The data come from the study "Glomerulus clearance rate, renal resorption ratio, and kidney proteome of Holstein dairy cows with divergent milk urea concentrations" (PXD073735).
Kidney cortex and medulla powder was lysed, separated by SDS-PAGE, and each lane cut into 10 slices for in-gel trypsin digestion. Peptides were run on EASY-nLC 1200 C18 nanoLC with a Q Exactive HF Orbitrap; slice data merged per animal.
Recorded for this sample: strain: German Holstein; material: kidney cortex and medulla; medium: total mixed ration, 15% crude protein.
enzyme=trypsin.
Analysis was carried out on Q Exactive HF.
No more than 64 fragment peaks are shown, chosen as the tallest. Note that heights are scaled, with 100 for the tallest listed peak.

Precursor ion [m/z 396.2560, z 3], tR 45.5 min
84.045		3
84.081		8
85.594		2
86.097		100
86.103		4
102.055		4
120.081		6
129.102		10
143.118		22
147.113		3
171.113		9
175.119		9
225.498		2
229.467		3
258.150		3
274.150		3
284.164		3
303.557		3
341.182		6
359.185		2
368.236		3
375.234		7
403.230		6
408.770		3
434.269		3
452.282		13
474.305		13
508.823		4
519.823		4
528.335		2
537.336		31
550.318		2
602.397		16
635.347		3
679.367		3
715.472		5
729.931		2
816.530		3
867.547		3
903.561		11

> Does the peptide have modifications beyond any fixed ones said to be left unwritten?
Nope.

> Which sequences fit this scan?
LGISTIKVSIR
Confidence: very strong

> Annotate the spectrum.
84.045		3 [none]
84.081		8 [imm. K-NH3]
85.594		2 [none]
86.097		100 [imm. L/I]
86.103		4 [none]
102.055		4 [none]
120.081		6 [none]
129.102		10 [none]
143.118		22 [a2]
147.113		3 [none]
171.113		9 [b2]
175.119		9 [y1]
225.498		2 [none]
229.467		3 [none]
258.150		3 [none]
274.150		3 [none]
284.164		3 [none]
303.557		3 [none]
341.182		6 [none]
359.185		2 [none]
368.236		3 [none]
375.234		7 [y3]
403.230		6 [none]
408.770		3 [y7^2+]
434.269		3 [none]
452.282		13 [y8^2+]
474.305		13 [y4]
508.823		4 [y9^2+]
519.823		4 [none]
528.335		2 [y10-H2O^2+]
537.336		31 [y10^2+]
550.318		2 [none]
602.397		16 [y5]
635.347		3 [none]
679.367		3 [none]
715.472		5 [y6]
729.931		2 [none]
816.530		3 [y7]
867.547		3 [none]
903.561		11 [y8]

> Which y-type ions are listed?
y1, y3, y4, y5, y6, y7, y8, y9 and y10.

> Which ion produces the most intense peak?
The ion imm. L/I gives the peak at m/z 86.097; it corresponds to the immonium ion of leucine or isoleucine.

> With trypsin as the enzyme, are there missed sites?
Cleavage was missed after K7, for a total of 1.